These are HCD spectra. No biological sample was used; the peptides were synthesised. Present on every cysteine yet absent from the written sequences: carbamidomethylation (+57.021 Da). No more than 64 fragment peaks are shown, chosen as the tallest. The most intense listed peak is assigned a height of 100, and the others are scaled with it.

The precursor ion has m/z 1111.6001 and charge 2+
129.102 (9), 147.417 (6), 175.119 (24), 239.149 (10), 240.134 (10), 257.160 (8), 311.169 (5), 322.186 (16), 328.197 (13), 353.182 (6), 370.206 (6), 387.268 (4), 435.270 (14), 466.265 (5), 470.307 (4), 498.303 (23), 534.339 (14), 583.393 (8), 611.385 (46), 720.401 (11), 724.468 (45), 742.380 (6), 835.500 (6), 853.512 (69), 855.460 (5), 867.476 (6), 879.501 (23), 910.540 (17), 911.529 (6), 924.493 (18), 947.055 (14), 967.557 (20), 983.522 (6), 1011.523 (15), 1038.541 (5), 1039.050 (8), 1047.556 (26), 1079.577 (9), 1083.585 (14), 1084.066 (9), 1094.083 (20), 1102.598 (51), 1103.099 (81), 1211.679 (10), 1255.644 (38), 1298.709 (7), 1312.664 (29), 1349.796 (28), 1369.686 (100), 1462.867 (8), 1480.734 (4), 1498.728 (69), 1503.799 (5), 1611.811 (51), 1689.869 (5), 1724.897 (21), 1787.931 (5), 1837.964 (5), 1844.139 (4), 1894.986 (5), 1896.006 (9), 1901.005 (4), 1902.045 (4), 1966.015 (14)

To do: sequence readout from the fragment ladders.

Neutral mass 2221.186 Da (precursor m/z 1111.6001, 2+).

y series, C-terminal residue first, counted from water plus a proton (19.018):
y1 175.119: +156.101 = R
y2 322.186: +147.067 = F
y3 435.270: +113.084 = L/I
y4 534.339: +99.069 = V
y(n) 720.401: +186.062 = a gap, perhaps W, or A + D, or E + G
y(n) 867.476: +147.075 = F
y(n) 924.493: +57.017 = G
y(n) 1011.523: +87.030 = S
y(n) 1255.644: +244.121 = a gap, perhaps F + P, or L/I + M
y(n) 1312.664: +57.020 = G
y(n) 1369.686: +57.022 = G
y(n) 1498.728: +129.042 = E
y(n) 1611.811: +113.083 = L/I
y(n) 1724.897: +113.086 = L/I
y(n) 1837.964: +113.067 = L/I
y(n) 1894.986: +57.022 = G
Difference between MH+ and the last y ion: 327.21 = residues left unassigned

From a start of one proton (1.007), the b ions read from the N-terminal end:
b2 257.160: +256.153 = a gap, perhaps K + Q
b3 328.197: +71.037 = A
b5 498.303: +170.106 = a gap, perhaps A + V, or G + L/I
b6 611.385: +113.082 = L/I
b7 724.468: +113.083 = L/I
b8 853.512: +129.044 = E
b9 910.540: +57.028 = G
b10 967.557: +57.017 = G
b12 1211.679: +244.122 = a gap, perhaps F + P, or L/I + M
b13 1298.709: +87.030 = S
b(n) 1787.931: +489.222 = residues left unassigned
b(n) 1901.005: +113.074 = L/I
End of the b ladder to MH+ - H2O: 303.18 = a gap, perhaps F + R

The steps fix {256.153}AGLLLEGG{244.122}SGF{186.062}VLFR, where a mass stands for residues that they leave open. Leu and Ile weigh the same, so both are written L.

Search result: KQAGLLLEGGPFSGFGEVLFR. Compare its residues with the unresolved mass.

256.153: KQ, 256.154 by calculation
244.122: PF, 244.121 by calculation
186.062: GE, 186.064 by calculation
Its calculated mass is 2221.190 Da, and the precursor gives 2221.186.

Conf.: firm
What each peak is: 1369.686 y13, 1103.099 precursor-H2O 2+ isotope, 1498.728 y14, 853.512 b8, 1611.811 y15, 1102.598 precursor-H2O 2+, 611.385 b6, 724.468 b7, 1255.644 y11, 1312.664 y12, 1047.556 y20 2+, 175.119 y1, 498.303 b5, 1724.897 y16, 967.557 b10, 924.493 y8, 910.540 b9, 322.186 y2, 1011.523 y9, 534.339 y4, 435.270 y3, 328.197 b3, 720.401 y6, 239.149 b2-H2O, 1211.679 b12, 240.134 b2-NH3, 257.160 b2, 583.393 a6, 1039.050 y20-H2O 2+ isotope, 1298.709 b13, 370.206 internal-QAGL, 867.476 y7, 983.522 y19 2+, 835.500 b8-H2O, 1837.964 y17, 1894.986 y18, 1787.931 b18, 311.169 b3-NH3, 1038.541 y20-H2O 2+, 1901.005 b19, 470.307 a5